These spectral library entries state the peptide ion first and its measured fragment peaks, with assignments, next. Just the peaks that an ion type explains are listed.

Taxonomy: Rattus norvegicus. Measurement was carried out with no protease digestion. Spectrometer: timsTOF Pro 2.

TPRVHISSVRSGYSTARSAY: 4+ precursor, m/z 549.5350
352.710 11 b6++
426.274 28 a4+
454.272 37 b4+
490.277 27 int. PRVH
563.335 96 a5+
567.281 62 y5+
573.312 31 b5-H2O+
591.328 375 b5+
650.315 19 y6-H2O+
659.322 34 y12++
666.347 18 y18+++
668.327 63 y6+
755.369 84 y7+
764.382 28 b14++
791.434 17 b7+
918.426 12 y8+
975.448 26 y9+
1062.483 37 y10+
1404.676 212 y13+
1473.700 101 y14-H2O+
1491.704 999 y14+
1604.790 268 y15+
1610.811 13 b15-H2O+
2076.041 90 y19-H2O+
Confidence: firm, 99%

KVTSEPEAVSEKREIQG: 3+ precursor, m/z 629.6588
357.197 26 y6-NH3++
523.294 60 y9++
545.286 118 b5+
623.980 218 p-NH3+++
730.421 66 y6+
779.885 55 y14++
842.425 248 b8+
859.454 74 y7+
946.505 276 y8+
1045.556 72 y9+
1116.619 188 y10+
1342.685 365 y12+
1453.704 82 y13-H2O+
1540.733 100 y14-H2O+
1641.844 111 y15-H2O+
1659.812 999 y15+
1758.879 229 y16+
Confidence: firm, 99%